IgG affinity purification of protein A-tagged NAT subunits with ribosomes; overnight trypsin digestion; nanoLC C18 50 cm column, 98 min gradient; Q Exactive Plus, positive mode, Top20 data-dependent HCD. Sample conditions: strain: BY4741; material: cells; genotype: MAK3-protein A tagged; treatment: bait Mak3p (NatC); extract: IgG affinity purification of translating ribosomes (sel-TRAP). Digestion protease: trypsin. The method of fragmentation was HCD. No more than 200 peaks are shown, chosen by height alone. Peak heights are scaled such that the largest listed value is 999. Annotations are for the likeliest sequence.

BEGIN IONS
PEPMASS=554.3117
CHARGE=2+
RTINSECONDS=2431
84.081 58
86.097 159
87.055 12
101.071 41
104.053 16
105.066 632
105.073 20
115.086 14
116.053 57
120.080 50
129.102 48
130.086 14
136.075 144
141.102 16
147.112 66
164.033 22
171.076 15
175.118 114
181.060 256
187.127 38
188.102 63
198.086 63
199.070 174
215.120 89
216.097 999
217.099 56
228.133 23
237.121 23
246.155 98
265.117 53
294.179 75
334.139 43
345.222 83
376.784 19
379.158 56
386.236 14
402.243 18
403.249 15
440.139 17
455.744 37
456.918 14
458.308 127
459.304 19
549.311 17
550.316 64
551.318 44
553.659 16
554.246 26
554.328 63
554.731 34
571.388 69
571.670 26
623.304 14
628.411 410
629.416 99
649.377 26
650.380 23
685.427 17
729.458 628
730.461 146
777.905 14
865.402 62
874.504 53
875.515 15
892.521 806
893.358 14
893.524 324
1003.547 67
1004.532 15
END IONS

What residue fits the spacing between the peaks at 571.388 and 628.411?
Here the gap is 57.023, a match for glycine (G) with its residue mass of 57.021.

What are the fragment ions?
175.118 = y1; 246.155 = y2; 345.222 = y3; 458.308 = y4; 571.388 = y5; 628.411 = y6; 729.458 = y7; 892.521 = y8; 216.097 = b2; 379.158 = b3; 874.504 = y8-18; 1003.547 = y9-17; 198.086 = b2-18; 199.070 = b2-17; 188.102 = a2; 237.121 = internal-YT-28; 265.117 = internal-YT; 86.097 = immonium L/I; 101.071 = immonium Q; 136.075 = immonium Y; 217.099 = b2 13C; 629.416 = y6 13C; 730.461 = y7 13C; 893.524 = y8 13C

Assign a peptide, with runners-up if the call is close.
  SQYTGLLVAR (99%)

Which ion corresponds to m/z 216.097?
m/z 216.097: b2, the first 2 residues (SQ), charge 1+.

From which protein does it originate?
Mitochondrial import inner membrane translocase subunit TIM44 (TIM44, Q01852), residues 23 to 32.